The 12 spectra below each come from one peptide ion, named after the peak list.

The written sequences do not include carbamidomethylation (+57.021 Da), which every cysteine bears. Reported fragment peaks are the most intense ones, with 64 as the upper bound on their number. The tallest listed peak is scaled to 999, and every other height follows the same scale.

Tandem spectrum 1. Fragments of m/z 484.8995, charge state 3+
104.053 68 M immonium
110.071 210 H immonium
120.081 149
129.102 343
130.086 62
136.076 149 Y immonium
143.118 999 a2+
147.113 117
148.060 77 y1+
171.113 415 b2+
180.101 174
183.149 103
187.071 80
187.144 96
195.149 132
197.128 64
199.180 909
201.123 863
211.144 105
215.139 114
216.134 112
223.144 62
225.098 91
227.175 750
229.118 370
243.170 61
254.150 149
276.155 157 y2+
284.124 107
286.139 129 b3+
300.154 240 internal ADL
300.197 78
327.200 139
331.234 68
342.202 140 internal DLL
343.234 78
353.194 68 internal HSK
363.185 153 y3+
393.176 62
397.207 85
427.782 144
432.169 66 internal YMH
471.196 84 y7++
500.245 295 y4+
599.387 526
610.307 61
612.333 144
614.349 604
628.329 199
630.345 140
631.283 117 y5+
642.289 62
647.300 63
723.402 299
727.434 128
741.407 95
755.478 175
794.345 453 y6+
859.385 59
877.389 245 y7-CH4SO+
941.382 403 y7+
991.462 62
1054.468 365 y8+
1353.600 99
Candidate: VADLLM(ox)YMHSKE 0.99
Precursor neutral mass: 1451.677 Da

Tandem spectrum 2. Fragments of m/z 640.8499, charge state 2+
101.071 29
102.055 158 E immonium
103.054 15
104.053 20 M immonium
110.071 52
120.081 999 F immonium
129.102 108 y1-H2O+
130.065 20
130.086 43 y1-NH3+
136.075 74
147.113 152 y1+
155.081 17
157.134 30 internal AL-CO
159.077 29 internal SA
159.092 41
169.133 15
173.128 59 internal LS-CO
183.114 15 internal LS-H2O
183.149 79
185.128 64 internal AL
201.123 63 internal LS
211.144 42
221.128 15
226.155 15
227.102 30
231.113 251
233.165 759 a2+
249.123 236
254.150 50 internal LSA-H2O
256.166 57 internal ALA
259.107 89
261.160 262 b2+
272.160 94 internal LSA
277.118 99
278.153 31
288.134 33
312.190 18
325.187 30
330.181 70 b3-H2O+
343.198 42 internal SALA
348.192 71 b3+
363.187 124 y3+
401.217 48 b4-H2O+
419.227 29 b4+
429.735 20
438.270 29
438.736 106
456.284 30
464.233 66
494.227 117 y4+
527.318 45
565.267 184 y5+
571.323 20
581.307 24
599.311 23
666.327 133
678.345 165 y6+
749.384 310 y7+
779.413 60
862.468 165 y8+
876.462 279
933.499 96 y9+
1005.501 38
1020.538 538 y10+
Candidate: FLSALALAMSEK 0.99
Precursor neutral mass: 1279.685 Da

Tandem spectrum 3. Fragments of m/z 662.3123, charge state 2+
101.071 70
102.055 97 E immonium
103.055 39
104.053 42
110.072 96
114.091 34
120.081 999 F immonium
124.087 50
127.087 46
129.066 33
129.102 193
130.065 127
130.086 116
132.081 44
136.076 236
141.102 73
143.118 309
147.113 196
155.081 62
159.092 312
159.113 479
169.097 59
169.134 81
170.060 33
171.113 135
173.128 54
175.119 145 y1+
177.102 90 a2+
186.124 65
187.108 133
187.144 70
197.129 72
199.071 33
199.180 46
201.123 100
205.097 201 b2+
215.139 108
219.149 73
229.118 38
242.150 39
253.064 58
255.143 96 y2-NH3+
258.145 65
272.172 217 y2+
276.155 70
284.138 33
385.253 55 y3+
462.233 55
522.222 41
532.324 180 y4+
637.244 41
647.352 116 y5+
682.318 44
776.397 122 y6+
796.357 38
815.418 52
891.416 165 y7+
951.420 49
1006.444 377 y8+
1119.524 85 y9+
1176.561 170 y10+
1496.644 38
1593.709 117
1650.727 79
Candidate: FGLDDEDFLPR 0.99
Precursor neutral mass: 1322.610 Da

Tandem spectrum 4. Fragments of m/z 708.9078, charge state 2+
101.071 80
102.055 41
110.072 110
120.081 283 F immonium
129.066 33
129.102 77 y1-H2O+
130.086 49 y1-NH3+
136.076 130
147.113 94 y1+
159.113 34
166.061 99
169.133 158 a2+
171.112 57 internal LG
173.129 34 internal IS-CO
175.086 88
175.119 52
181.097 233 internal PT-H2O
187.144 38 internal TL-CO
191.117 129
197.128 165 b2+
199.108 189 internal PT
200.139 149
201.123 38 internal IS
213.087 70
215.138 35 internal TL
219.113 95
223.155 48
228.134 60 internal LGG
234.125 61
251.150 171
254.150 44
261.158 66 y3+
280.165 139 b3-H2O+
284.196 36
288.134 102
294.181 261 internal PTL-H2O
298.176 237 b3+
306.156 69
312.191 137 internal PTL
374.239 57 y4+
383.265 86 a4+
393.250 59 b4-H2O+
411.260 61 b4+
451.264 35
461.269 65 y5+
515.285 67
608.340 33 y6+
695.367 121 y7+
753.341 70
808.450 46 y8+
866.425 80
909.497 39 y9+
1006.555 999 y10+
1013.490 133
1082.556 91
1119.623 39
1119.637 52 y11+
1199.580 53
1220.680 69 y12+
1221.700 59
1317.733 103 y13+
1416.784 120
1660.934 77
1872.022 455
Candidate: VPTLPTISFSLGGK 0.99
Precursor neutral mass: 1415.801 Da

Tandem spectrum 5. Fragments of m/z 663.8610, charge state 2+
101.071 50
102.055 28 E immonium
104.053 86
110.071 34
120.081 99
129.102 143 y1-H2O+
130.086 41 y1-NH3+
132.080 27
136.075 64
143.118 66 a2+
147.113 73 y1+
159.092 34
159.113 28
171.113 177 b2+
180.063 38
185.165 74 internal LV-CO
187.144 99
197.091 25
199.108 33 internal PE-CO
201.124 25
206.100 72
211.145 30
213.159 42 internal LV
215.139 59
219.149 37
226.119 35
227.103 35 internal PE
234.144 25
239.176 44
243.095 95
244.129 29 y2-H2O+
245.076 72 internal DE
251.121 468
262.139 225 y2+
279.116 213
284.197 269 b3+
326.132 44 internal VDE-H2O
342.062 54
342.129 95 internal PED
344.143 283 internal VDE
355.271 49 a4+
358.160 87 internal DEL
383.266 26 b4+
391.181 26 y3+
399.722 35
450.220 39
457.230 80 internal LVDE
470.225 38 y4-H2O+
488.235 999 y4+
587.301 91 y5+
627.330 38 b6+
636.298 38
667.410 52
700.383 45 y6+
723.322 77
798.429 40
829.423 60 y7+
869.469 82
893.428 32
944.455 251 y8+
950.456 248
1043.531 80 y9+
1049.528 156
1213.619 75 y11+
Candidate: IGLVDELVPEDK 0.99
Precursor neutral mass: 1325.707 Da

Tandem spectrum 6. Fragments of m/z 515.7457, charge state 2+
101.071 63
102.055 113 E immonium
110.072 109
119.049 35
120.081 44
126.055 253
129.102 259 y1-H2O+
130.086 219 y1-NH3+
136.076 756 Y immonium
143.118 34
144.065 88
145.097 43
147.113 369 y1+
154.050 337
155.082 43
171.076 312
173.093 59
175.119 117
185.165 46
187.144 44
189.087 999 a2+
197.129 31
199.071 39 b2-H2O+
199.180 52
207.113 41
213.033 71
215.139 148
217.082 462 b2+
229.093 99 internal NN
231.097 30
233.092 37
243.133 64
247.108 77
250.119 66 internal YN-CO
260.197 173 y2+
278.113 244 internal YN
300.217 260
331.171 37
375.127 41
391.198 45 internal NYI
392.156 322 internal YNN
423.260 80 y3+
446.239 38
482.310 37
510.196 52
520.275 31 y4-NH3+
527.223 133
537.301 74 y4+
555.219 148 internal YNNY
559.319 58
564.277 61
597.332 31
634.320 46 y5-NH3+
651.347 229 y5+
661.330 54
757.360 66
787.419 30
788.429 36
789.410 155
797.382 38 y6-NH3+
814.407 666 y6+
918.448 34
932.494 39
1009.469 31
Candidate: SEYNNYIK 0.99
Precursor neutral mass: 1029.477 Da

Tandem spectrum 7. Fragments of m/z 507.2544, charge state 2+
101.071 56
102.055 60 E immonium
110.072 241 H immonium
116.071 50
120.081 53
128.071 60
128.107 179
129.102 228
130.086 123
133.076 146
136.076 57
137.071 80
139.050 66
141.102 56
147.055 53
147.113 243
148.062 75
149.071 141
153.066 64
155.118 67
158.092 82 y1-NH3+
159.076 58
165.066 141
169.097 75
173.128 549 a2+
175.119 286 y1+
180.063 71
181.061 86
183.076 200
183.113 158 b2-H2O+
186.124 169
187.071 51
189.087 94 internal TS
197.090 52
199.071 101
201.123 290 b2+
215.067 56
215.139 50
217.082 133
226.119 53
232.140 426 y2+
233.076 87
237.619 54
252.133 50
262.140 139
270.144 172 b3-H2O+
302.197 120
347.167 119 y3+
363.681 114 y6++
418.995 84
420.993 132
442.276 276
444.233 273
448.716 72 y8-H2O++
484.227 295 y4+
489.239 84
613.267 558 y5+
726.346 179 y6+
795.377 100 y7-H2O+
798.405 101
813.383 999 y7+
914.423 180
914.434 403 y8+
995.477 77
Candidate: VTSIEHDGR 0.99
Precursor neutral mass: 1012.494 Da

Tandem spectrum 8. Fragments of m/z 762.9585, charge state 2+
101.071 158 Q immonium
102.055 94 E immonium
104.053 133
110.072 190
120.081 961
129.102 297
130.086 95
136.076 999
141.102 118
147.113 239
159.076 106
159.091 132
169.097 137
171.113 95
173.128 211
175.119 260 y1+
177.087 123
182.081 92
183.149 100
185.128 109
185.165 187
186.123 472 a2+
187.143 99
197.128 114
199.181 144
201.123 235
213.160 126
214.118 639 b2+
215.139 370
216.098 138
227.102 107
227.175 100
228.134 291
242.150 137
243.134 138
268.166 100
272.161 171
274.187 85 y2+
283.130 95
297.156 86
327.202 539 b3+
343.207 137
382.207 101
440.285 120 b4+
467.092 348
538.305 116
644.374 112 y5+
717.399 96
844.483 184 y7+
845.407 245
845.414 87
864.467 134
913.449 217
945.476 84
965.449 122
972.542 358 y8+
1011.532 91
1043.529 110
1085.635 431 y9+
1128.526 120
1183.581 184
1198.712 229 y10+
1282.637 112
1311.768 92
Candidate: NVIILQTVLQEVR 0.99
Precursor neutral mass: 1523.902 Da

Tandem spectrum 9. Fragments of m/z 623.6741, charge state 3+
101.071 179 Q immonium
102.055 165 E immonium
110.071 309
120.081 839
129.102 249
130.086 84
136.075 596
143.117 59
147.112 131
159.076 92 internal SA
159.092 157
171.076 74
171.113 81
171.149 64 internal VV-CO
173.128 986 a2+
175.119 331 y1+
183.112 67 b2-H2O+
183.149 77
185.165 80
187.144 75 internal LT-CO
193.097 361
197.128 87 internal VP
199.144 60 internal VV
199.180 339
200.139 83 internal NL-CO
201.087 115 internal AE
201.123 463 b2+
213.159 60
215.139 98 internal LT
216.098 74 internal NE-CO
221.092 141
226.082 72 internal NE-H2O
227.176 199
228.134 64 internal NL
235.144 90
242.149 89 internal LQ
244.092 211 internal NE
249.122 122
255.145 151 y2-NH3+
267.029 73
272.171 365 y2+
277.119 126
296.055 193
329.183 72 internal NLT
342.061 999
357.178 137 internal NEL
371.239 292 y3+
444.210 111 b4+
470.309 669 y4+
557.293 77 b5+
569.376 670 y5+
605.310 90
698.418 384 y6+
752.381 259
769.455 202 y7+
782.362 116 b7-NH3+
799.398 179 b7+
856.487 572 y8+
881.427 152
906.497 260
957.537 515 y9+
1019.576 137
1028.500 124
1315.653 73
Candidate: TVNELQNLTSAEVVVPR 0.99
Precursor neutral mass: 1868.000 Da

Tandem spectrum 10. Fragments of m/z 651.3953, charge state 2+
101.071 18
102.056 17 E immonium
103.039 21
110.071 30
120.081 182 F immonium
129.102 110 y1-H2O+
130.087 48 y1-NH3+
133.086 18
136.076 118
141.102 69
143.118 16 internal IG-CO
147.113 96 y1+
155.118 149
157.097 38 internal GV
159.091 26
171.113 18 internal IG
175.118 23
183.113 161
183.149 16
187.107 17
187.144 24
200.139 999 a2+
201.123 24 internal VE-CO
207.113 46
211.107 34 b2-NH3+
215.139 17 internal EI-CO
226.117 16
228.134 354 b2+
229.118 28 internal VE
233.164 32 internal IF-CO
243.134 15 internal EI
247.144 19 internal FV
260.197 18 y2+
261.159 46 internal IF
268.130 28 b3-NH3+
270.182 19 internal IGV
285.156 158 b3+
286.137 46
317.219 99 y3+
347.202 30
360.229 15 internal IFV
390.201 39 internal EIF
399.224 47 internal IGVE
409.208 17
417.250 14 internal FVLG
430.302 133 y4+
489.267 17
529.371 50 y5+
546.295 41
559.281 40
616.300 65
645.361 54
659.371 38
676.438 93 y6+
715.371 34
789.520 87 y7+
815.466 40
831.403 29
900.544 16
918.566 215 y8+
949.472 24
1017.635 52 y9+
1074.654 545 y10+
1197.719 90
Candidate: NIGVEIFVLGIK 0.99
Precursor neutral mass: 1300.776 Da

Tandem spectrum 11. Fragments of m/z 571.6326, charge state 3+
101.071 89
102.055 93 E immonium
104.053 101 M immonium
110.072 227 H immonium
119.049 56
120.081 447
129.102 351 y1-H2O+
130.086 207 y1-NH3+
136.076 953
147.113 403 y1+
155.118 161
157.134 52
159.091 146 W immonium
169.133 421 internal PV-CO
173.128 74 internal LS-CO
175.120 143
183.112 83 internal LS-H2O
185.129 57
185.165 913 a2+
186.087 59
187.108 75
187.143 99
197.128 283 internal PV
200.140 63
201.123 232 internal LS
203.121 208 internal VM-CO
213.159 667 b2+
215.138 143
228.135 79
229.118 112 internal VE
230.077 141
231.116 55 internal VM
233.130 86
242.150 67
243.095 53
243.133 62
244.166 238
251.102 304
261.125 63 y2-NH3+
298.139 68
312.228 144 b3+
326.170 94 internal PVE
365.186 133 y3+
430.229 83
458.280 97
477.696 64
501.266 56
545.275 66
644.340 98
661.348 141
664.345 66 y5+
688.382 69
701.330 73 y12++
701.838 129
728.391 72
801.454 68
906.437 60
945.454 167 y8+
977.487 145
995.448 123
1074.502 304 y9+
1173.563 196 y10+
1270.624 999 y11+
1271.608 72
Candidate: VLVMPVEGSHWLSMK 0.99
Precursor neutral mass: 1711.876 Da

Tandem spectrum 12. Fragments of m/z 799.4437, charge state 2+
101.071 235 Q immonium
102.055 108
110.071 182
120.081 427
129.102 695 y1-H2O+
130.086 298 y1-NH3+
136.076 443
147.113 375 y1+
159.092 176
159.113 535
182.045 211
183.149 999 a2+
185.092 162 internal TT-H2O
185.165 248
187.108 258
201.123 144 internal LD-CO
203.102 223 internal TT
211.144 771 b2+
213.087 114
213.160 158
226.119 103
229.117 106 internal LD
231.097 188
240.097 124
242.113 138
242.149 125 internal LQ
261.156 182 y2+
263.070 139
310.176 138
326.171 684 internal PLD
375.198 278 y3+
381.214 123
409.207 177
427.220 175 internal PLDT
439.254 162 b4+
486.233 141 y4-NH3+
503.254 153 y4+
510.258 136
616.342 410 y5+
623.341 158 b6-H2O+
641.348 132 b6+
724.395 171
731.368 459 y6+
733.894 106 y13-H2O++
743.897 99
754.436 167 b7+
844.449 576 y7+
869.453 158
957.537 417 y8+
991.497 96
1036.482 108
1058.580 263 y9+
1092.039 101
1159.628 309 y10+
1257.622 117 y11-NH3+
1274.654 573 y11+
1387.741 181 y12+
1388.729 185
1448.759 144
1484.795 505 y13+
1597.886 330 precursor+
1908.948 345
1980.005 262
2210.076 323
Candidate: IPLDTTLLDLQNNK 0.99
Precursor neutral mass: 1596.873 Da

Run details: The origin of the sample is Danio rerio. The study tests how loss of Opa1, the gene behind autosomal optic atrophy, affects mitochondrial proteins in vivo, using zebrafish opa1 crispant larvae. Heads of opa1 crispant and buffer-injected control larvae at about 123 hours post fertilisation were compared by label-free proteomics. Proteolytic enzyme: trypsin. Instrument used: Q Exactive. Fragment m/z values are singly charged equivalents where a charge could be assigned, and as recorded otherwise.